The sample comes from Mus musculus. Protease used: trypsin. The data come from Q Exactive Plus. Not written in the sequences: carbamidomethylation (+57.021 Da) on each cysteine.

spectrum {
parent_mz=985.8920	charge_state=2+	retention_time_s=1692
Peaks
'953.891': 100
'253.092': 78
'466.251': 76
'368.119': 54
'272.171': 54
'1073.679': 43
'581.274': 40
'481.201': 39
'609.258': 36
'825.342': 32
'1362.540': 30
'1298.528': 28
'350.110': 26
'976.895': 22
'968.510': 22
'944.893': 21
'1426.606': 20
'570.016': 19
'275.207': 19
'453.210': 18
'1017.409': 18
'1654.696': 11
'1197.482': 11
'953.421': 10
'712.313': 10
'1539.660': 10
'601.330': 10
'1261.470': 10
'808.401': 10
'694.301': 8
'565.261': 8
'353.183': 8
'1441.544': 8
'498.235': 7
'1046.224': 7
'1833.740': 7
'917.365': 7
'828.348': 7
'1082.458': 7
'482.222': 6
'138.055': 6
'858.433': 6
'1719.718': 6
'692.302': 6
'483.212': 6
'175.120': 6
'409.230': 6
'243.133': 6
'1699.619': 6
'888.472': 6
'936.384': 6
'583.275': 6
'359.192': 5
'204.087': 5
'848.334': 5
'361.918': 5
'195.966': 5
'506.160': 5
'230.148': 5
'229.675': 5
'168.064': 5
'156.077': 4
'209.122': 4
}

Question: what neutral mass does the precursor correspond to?
Neutral mass = 2 × (m/z − 1.00728) = 1969.769 Da.

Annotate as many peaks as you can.
y1 = 175.120; y2 = 272.171; y3 = 409.230; y4 = 466.251; y5 = 581.274; y9 = 1017.409; y11 = 1261.470; y12 = 1362.540; y16 = 1833.740; y16(2+) = 917.365; b2 = 253.092; b3 = 368.119; b4 = 481.201; b5 = 609.258; b7 = 825.342; b15 = 1699.619; y11-CH4SO = 1197.482; y12-CH4SO = 1298.528; y14-CH4SO = 1539.660; y15-CH4SO = 1654.696; b3-H2O = 350.110; b6-H2O = 692.302; b8-H2O = 936.384; a4 = 453.210; precursor-CH4SO(2+) = 953.891; precursor-H2O(2+) = 976.895

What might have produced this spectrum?
HDDLQTDESSM[Oxidation]DDGHPR (high, 99%)